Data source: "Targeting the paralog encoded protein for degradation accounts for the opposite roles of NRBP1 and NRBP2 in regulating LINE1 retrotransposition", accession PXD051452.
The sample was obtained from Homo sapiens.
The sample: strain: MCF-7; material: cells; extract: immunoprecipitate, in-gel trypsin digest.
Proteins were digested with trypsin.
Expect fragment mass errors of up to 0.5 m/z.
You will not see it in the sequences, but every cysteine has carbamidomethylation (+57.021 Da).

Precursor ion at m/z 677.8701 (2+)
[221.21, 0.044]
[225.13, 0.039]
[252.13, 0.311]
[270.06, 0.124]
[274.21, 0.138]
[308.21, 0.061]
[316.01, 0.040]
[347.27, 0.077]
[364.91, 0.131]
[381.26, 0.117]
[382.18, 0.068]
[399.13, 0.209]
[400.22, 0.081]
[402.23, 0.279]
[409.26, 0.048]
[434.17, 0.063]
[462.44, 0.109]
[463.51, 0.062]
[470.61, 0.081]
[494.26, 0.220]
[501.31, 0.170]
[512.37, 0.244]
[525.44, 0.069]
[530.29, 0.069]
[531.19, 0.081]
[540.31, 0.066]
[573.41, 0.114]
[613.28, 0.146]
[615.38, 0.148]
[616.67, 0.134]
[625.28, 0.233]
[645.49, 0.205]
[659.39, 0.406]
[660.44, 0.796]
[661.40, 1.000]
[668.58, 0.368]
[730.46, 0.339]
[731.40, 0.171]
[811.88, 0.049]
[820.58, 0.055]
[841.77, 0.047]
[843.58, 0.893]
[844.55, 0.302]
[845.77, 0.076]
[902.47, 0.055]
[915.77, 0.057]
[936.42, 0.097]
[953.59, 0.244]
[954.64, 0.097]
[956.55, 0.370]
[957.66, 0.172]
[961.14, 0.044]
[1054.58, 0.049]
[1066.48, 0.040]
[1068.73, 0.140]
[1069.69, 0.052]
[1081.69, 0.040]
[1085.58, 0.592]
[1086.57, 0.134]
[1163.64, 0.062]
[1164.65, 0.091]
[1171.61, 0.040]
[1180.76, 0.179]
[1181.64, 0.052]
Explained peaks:
274.21,y2 +VR
402.23,y3 +Q
501.31,y4 +V
615.38,y5 +N
308.21,y5++
730.46,y6 +D
843.58,y7 +L
956.55,y8 +I
1085.58,y9 +E
270.06,b2 +[Acetyl]-VQ
399.13,b3 +E
512.37,b4 +I
625.28,b5 +L
953.59,b8 +DNV
1081.69,b9 +Q
1180.76,b10 +V
252.13,b2-H2O
381.26,b3-H2O
494.26,b4-H2O
936.42,b8-NH3
1163.64,b10-NH3
668.58,parent-H2O++
731.40,y6 isotope
844.55,y7 isotope
954.64,b8 isotope
957.66,y8 isotope
1086.57,y9 isotope
1181.64,b10 isotope
Sequences that fit:
1) [Acetyl]-VQEILDNVQVR | favoured
Observed mass: 1353.726 Da